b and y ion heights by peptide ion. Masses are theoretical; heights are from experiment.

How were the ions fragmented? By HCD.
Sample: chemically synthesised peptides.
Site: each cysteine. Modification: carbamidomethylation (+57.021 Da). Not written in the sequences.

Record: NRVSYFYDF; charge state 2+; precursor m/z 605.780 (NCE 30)
166.086 : 609 (y1)
271.151 : 70 (b2)
281.113 : 619 (y2)
444.177 : 50 (y3)
457.252 : 110 (b4)
620.315 : 390 (b5)
767.383 : 999 (b6)
930.447 : 539 (b7)
1045.474 : 539 (b8)

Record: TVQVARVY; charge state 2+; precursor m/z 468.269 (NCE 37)
182.081 : 90 (y1)
201.123 : 160 (b2)
281.150 : 50 (y2)
329.182 : 40 (b3)
437.251 : 90 (y3)
508.288 : 400 (y4)
607.356 : 460 (y5)
655.389 : 20 (b6)
735.415 : 999 (y6)
834.483 : 30 (y7)

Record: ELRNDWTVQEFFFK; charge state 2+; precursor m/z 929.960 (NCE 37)
147.113 : 799 (y1)
294.181 : 999 (y2)
399.235 : 170 (b3)
441.250 : 360 (y3)
458.220 : 120 (b7²⁺)
507.754 : 80 (b8²⁺)
513.278 : 90 (b4)
571.783 : 60 (b9²⁺)
588.318 : 180 (y4)
628.305 : 929 (b5)
636.304 : 110 (b10²⁺)
717.361 : 80 (y5)
814.384 : 240 (b6)
845.419 : 70 (y6)
915.432 : 589 (b7)
944.488 : 50 (y7)
1014.500 : 739 (b8)
1045.535 : 50 (y8)
1142.559 : 350 (b9)
1271.601 : 759 (b10)
1418.670 : 200 (b11)
1565.738 : 70 (b12)

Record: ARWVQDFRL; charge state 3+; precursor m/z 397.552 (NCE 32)
132.102 : 50 (y1)
207.616 : 50 (b3²⁺)
228.146 : 619 (b2)
288.203 : 130 (y2)
414.225 : 450 (b3)
435.271 : 999 (y3)
513.293 : 450 (b4)
550.298 : 569 (y4)
641.352 : 30 (b5)
678.357 : 220 (y5)
756.379 : 20 (b6)

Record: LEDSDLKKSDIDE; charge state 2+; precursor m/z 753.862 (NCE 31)
148.060 : 509 (y1)
243.134 : 999 (b2)
263.087 : 609 (y2)
358.161 : 410 (b3)
376.171 : 150 (y3)
560.220 : 230 (b5)
566.280 : 440 (b10²⁺)
575.285 : 320 (y10²⁺)
622.822 : 200 (b11²⁺)
632.799 : 589 (y11²⁺)
680.336 : 809 (b12²⁺)
697.320 : 470 (y12²⁺)
706.325 : 380 (y6)
834.420 : 420 (y7)
929.494 : 190 (b8)
947.504 : 150 (y8)
1062.531 : 130 (y9)
1131.553 : 370 (b10)
1149.563 : 220 (y10)
1244.637 : 140 (b11)
1264.590 : 490 (y11)

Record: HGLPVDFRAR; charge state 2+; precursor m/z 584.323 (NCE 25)
175.119 : 152 (y1)
195.088 : 380 (b2)
246.156 : 33 (y2)
308.172 : 858 (b3)
402.257 : 22 (y3)
430.741 : 239 (y7²⁺)
487.283 : 293 (y8²⁺)
504.293 : 33 (b5)
515.793 : 261 (y9²⁺)
549.326 : 999 (y4)
619.320 : 890 (b6)
664.353 : 65 (y5)
860.474 : 749 (y7)
922.489 : 33 (b8)
973.558 : 87 (y8)
993.526 : 76 (b9)
1030.579 : 65 (y9)

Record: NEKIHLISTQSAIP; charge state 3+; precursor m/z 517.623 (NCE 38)
116.071 : 999 (y1)
229.155 : 50 (y2)
244.093 : 70 (b2)
311.669 : 10 (b5²⁺)
368.211 : 40 (b6²⁺)
372.188 : 30 (b3)
424.753 : 40 (b7²⁺)
468.269 : 70 (b8²⁺)
485.272 : 50 (b4)
518.793 : 60 (b9²⁺)
582.822 : 50 (b10²⁺)
622.331 : 70 (b5)
626.338 : 40 (b11²⁺)
718.399 : 10 (b13²⁺)
735.415 : 90 (b6)
848.499 : 120 (b7)
935.531 : 40 (b8)
1036.579 : 20 (b9)
1164.637 : 10 (b10)